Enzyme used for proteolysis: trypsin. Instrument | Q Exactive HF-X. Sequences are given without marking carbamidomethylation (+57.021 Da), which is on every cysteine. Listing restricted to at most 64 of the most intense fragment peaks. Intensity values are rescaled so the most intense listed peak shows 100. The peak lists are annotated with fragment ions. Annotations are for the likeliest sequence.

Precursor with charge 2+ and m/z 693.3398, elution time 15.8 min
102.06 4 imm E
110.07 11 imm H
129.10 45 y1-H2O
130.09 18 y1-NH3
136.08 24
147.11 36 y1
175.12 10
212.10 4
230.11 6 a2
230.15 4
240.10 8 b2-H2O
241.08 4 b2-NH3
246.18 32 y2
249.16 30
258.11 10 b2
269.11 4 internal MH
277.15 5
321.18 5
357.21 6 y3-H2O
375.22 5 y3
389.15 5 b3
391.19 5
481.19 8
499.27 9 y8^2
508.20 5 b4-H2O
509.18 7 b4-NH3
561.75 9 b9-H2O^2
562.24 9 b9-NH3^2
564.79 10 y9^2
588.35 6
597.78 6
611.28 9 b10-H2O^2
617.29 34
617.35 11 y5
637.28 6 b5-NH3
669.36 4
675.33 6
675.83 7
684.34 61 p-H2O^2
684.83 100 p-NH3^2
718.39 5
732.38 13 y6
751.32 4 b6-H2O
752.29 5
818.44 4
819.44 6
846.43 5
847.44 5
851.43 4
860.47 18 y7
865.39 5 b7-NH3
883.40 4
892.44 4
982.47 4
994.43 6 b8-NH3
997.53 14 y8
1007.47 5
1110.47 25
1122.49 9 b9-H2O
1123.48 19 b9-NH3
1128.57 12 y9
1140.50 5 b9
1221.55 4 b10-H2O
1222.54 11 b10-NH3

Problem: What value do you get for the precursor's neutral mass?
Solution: The m/z less the proton mass (1.00728), all multiplied by 2, is 1384.665 Da.

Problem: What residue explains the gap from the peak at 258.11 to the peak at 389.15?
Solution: Gap of 131.04 observed, consistent with residue mass 131.04 for methionine (M).

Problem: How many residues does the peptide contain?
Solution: 11 residues long.

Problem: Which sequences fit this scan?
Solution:
  QEMHKDLEEVK - 99%

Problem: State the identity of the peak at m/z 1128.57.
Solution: The ion observed at m/z 1128.57 is y9. It represents the last 9 residues (MHKDLEEVK), charge 1+.

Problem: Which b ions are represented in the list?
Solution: b2, b3 and b9.

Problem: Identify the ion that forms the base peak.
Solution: The signal at m/z 684.83 corresponds to p-NH3^2, namely the whole peptide after loss of ammonia.

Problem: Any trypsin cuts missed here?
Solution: Cleavage was missed after K5, for a total of 1.